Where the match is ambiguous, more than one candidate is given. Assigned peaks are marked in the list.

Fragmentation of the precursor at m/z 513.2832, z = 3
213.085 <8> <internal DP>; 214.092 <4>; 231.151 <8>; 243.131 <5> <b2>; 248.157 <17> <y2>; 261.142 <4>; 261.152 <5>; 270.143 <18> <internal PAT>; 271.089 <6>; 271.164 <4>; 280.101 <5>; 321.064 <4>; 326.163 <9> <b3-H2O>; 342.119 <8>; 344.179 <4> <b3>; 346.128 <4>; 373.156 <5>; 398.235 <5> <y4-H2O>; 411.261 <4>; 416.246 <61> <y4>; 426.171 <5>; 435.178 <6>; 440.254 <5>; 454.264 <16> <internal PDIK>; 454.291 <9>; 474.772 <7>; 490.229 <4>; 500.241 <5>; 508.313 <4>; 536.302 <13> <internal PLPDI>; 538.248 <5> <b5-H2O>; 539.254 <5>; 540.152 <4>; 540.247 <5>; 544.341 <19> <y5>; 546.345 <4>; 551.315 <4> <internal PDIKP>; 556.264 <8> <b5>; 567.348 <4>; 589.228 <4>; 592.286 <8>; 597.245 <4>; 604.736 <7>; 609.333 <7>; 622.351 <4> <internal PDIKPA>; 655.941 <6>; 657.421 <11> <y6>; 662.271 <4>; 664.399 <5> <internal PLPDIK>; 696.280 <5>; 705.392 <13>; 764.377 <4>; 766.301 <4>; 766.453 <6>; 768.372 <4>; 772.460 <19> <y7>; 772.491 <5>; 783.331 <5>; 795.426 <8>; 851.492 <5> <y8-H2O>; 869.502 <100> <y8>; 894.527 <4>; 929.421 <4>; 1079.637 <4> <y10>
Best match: IETDPLPDIKPATK (confident, 99%)
Modified residues: none
Molecular formula: C69H116N16O23
Theoretical neutral mass: 1536.8399 Da
Backbone bonds with an ion: 10 of 13
Source protein: Complement C4 (c4, A0A6P6LD37)
Protein positions: 565-578
Neutral mass: 1536.828 Da
Residues whose order the peaks leave open: I1-E2, P11-A12, T13-K14

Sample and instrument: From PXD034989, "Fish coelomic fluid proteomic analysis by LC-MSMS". Peptides were produced with trypsin as the protease. The instrument in this experiment was timsTOF Pro.